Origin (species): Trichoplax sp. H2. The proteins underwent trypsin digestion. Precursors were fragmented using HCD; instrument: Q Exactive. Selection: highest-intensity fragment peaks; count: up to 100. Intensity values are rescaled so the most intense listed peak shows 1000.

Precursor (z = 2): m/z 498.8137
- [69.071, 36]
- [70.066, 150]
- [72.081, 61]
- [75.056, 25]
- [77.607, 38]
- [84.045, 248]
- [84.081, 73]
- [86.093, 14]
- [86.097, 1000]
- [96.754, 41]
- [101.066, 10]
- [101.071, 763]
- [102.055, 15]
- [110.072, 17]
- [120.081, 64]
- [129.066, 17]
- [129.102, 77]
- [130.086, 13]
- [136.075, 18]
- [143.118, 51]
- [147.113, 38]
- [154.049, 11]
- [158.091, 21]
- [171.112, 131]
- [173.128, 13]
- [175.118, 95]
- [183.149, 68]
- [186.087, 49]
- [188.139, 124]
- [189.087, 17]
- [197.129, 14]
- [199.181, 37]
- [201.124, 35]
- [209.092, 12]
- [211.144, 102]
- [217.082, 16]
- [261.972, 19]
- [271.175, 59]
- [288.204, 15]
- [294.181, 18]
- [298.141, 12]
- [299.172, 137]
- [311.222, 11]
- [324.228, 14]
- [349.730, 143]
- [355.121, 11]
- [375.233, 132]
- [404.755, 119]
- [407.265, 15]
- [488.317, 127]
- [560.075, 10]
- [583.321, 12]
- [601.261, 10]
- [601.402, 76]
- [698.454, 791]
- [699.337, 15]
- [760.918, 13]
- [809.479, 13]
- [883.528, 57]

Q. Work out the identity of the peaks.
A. y1 +R = 175.118 | y2 +I = 288.204 | y3 +S = 375.233 | y4 +I = 488.317 | y5 +L = 601.402 | y6 +P = 698.454 | y6 2+ = 349.730 | y8 +GQ = 883.528 | b2 +IG = 171.112 | b3 +Q = 299.172 | y1-NH3 = 158.091 | y7-NH3 = 809.479 | y7-H2O 2+ = 404.755 | a2 = 143.118 | a3 = 271.175 | internal IS-CO = 173.128 | internal PL-CO = 183.149 | internal GQ = 186.087 | internal IS = 201.124 | internal PL = 211.144 | internal PLI = 324.228 | immonium P = 70.066 | immonium Q-NH3 = 84.045 | immonium L/I = 86.097 | immonium Q = 101.071

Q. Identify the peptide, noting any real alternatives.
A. IGQPLISIR
Match confidence: 0.99

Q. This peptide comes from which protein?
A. Ribosomal protein L10e/L16 domain-containing protein (TRIADDRAFT_63086, B3RMZ0, Trichoplax adhaerens), residues 131 to 139.

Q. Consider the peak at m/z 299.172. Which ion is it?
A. The peak at m/z 299.172 is the ion b3, which here means the first 3 residues (IGQ), charge 1+.

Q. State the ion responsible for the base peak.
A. The peak at m/z 86.097 is assigned to immonium L/I, which represents the immonium ion of leucine or isoleucine.